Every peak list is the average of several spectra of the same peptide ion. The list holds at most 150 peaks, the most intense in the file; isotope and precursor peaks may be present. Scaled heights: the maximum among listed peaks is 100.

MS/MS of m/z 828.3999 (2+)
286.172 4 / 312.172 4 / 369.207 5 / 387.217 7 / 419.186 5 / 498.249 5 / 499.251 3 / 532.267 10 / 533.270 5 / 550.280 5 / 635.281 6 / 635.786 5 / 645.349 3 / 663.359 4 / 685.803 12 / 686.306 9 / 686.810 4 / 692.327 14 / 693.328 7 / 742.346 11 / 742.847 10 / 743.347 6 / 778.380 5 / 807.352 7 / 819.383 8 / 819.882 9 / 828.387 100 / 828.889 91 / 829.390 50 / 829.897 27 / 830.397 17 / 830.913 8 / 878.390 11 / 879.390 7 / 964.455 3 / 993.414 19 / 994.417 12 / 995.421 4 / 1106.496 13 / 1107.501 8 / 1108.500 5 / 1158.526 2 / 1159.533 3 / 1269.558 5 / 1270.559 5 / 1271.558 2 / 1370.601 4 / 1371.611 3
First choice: TALTYIDADGHWHR, 99%
Modifications: none; Chemical formula: C74H106N22O22; Calculated mass: 1654.7852 Da; Explained intensity: 95%; Cleavages seen: 10 of 13; Residues whose order the peaks leave open: T1-A2, G10-H11, H13-R14
Annotation: 312.17 -> y2, 498.25 -> y3, 692.33 -> y5, 807.35 -> y6, 878.39 -> y7, 993.41 -> y8, 1106.50 -> y9, 1269.56 -> y10, 635.28 -> y10 2+, 1370.60 -> y11, 685.80 -> y11 2+, 742.35 -> y12 2+, 286.17 -> b3, 387.22 -> b4, 550.28 -> b5, 663.36 -> b6, 778.38 -> b7, 964.46 -> b9, 1158.53 -> b11, 369.21 -> b4-H2O, 532.27 -> b5-H2O, 645.35 -> b6-H2O, 819.38 -> precursor-H2O 2+, 828.39 -> precursor 2+, 499.25 -> y3 13C, 533.27 -> b5-H2O 13C, 635.79 -> y10 2+ 13C, 686.31 -> y11 2+ 13C, 686.81 -> y11 2+ 13C2, 693.33 -> y5 13C, 742.85 -> y12 2+ 13C, 743.35 -> y12 2+ 13C2, 819.88 -> precursor-H2O 2+ 13C, 828.89 -> precursor 2+ 13C, 829.39 -> precursor 2+ 13C2, 829.90 -> precursor 2+ 13C3, 879.39 -> y7 13C, 994.42 -> y8 13C, 995.42 -> y8 13C2, 1107.50 -> y9 13C, 1108.50 -> y9 13C2, 1159.53 -> b11 13C, 1270.56 -> y10 13C, 1271.56 -> y10 13C2, 1371.61 -> y11 13C

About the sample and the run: Sample source (organism): Zea mays. Frag. method: CID.